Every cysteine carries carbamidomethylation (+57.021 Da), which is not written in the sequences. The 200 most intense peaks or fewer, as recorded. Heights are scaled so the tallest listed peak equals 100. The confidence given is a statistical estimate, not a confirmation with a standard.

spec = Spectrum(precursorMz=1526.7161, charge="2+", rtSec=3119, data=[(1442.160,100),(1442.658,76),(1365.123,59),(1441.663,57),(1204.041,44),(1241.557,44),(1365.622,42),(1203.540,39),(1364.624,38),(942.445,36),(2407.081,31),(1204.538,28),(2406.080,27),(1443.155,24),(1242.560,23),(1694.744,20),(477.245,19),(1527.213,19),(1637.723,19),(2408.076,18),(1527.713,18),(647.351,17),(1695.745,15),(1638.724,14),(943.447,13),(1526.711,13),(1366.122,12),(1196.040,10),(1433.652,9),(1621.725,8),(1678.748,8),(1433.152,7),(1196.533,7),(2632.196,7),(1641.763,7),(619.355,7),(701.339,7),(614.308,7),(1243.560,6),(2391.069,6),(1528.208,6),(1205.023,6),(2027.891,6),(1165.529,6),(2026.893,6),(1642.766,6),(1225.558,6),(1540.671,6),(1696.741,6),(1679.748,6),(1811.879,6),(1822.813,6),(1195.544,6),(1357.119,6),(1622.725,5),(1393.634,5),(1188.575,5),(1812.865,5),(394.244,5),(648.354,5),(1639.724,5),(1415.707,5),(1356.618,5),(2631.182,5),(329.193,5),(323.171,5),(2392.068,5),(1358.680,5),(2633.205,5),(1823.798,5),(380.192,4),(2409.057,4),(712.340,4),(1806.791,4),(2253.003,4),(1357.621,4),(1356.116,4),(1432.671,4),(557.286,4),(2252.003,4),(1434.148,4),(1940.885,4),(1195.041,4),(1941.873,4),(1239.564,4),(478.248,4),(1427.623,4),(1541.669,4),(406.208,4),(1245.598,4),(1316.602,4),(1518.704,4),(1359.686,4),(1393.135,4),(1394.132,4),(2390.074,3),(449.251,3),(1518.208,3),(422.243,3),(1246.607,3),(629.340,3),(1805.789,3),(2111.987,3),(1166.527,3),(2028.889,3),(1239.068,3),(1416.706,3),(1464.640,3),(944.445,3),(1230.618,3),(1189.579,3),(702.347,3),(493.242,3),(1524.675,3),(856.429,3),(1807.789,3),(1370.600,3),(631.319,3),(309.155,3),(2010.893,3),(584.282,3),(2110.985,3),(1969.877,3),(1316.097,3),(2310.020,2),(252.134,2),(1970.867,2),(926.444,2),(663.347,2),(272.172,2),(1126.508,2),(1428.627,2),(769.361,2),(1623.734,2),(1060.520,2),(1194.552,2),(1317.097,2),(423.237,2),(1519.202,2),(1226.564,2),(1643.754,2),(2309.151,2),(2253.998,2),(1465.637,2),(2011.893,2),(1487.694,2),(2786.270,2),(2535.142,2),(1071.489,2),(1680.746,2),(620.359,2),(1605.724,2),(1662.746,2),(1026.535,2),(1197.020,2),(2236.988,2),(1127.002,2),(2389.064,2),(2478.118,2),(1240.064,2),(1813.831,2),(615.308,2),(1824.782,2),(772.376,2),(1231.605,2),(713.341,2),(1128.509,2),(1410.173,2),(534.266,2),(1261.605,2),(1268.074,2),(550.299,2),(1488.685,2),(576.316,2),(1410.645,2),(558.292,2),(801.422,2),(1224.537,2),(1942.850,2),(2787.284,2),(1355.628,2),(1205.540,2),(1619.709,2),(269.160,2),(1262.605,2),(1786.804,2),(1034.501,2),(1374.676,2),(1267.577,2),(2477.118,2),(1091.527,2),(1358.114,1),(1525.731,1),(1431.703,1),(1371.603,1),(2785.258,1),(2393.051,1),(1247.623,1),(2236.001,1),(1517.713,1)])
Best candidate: GLPGPPGAPGPQGFQGPP(+15.99)GEP(+15.99)GEP(+15.99)GASGPMGPR (70%)
Measured neutral mass: 3051.418 Da
Peak labels: 252.134 -> int PGP | 272.172 -> y2 | 309.155 -> int GPPG | 323.171 -> int PPGA | 329.193 -> y3 | 380.192 -> int PGPQ | 394.244 -> a5 | 406.208 -> int PGPPG | 422.243 -> b5 | 477.245 -> int PGPPGA | 478.248 -> int PGPPGA M+1 | 557.286 -> y5 | 558.292 -> y5 M+1 | 576.316 -> b7 | 584.282 -> int PGPQGF | 614.308 -> y6 | 615.308 -> y6 M+1 | 619.355 -> a8 | 620.359 -> a8 M+1 | 629.340 -> b8-H2O | 647.351 -> b8 | 648.354 -> b8 M+1 | 701.339 -> y7 | 702.347 -> y7 M+1 | 772.376 -> y8 | 801.422 -> b10 | 942.445 -> y10 | 943.447 -> y10 M+1 | 944.445 -> y10 M+2 | 1026.535 -> b12 | 1071.489 -> y11 | 1126.508 -> y23++ | 1127.002 -> y23++ M+1 | 1128.509 -> y12 | 1203.540 -> y25++ | 1204.041 -> y25++ M+1 | 1204.538 -> y25++ M+2 | 1224.537 -> y13-NH3 | 1230.618 -> b14 | 1239.068 -> y26++ | 1239.564 -> y26++ M+1 | 1240.064 -> y26++ M+2 | 1241.557 -> y13 | 1242.560 -> y13 M+1 | 1243.560 -> y13 M+2 | 1267.577 -> y27++ | 1268.074 -> y27++ M+1 | 1316.097 -> y28++ | 1316.602 -> y28++ M+1 | 1317.097 -> y28++ M+2 | 1355.628 -> y29-H2O++ | 1356.116 -> y29-NH3++ | 1356.618 -> y29-NH3++ M+1 | 1357.119 -> y29-NH3++ M+2 | 1357.621 -> y29-NH3++ M+3 | 1358.680 -> b15 | 1359.686 -> b15 M+1 | 1364.624 -> y29++ | 1365.123 -> y29++ M+1 | 1365.622 -> y29++ M+2 | 1366.122 -> y29++ M+3 | 1370.600 -> y14 | 1371.603 -> y14 M+1 | 1393.135 -> y30++ | 1393.634 -> y30++ M+1 | 1394.132 -> y30++ M+2 | 1415.707 -> b16 | 1416.706 -> b16 M+1 | 1427.623 -> y15 | 1428.627 -> y15 M+1 | 1433.152 -> y31-NH3++ | 1433.652 -> y31-NH3++ M+1 | 1434.148 -> y31-NH3++ M+2 | 1441.663 -> y31++ | 1442.160 -> y31++ M+1 | 1442.658 -> y31++ M+2 | 1443.155 -> y31++ M+3 | 1517.713 -> prec-H2O++ | 1518.208 -> prec-NH3++ | 1518.704 -> prec-NH3++ M+1 | 1519.202 -> prec-NH3++ M+2 | 1526.711 -> prec++ | 1527.213 -> prec++ M+1 | 1527.713 -> prec++ M+2 | 1528.208 -> prec++ M+3 | 1540.671 -> y16 | 1541.669 -> y16 M+1 | 1619.709 -> y17-H2O | 1637.723 -> y17 | 1638.724 -> y17 M+1 | 1639.724 -> y17 M+2 | 1694.744 -> y18 | 1695.745 -> y18 M+1 | 1696.741 -> y18 M+2 | 1805.789 -> y19-NH3 | 1806.791 -> y19-NH3 M+1 | 1807.789 -> y19-NH3 M+2 | 1811.879 -> b20 | 1822.813 -> y19 | 1969.877 -> y20 | 1970.867 -> y20 M+1 | 2026.893 -> y21 | 2027.891 -> y21 M+1 | 2028.889 -> y21 M+2 | 2110.985 -> b23 | 2111.987 -> b23 M+1 | 2252.003 -> y23 | 2253.003 -> y23 M+1 | 2253.998 -> y23 M+2 | 2389.064 -> y25-NH3 | 2390.074 -> y25-NH3 M+1 | 2391.069 -> y25-NH3 M+2 | 2392.068 -> y25-NH3 M+3 | 2406.080 -> y25 | 2407.081 -> y25 M+1 | 2408.076 -> y25 M+2 | 2477.118 -> y26 | 2478.118 -> y26 M+1 | 2631.182 -> y28 | 2632.196 -> y28 M+1 | 2633.205 -> y28 M+2 | 2785.258 -> y30 | 2786.270 -> y30 M+1 | 2787.284 -> y30 M+2

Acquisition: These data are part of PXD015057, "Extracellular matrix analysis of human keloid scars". This sample is of Homo sapiens origin. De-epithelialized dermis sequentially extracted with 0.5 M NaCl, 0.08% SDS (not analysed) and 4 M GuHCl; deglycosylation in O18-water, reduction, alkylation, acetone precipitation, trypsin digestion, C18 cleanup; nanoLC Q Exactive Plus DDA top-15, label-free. Conditions of this sample: material: dermis (de-epithelialized skin); extract: 4 M guanidine hydrochloride (integral ECM fraction). The proteins were cleaved with trypsin.